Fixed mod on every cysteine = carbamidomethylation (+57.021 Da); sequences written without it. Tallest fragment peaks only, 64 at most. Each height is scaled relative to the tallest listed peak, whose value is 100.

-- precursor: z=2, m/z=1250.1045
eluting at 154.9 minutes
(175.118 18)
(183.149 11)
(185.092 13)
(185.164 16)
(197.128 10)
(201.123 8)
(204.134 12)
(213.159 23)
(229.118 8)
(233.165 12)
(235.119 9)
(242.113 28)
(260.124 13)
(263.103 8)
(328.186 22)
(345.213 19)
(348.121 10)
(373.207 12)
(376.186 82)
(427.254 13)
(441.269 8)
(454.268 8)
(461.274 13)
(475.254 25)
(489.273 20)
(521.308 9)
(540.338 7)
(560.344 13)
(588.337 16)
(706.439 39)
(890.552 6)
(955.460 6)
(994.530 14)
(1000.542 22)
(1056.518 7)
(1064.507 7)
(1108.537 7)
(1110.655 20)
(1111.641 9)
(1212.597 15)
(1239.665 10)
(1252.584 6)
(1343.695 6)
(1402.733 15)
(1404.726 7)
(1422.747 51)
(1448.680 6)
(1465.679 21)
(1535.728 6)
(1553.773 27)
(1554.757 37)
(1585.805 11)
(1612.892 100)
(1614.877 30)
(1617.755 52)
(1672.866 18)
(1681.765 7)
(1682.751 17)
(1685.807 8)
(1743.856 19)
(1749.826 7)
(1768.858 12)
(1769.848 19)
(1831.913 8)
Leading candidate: LFDLVVMPGGM[Oxidation]GGSNAM[Oxidation]ASSELVGK (40%); or LFDLVVM[Oxidation]PGGMGGSNAM[Oxidation]ASSELVGK (10%); or LFDLVVM[Oxidation]PGGM[Oxidation]GGSNAMASSELVGK (5%)
Same sequence; the site is what is uncertain.
Explained peaks for the leading candidate: 204.134 = y2, 1681.765 = y18, 376.186 = b3, 489.273 = b4, 588.337 = b5, 1617.755 = y18-CH4SO, 233.165 = a2, 461.274 = a4, 560.344 = a5

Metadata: This one is from Schistosoma mansoni. Conditions of this sample: material: male head; time: adult, 45 days after mouse infection; sex: male. The digest was prepared with trypsin.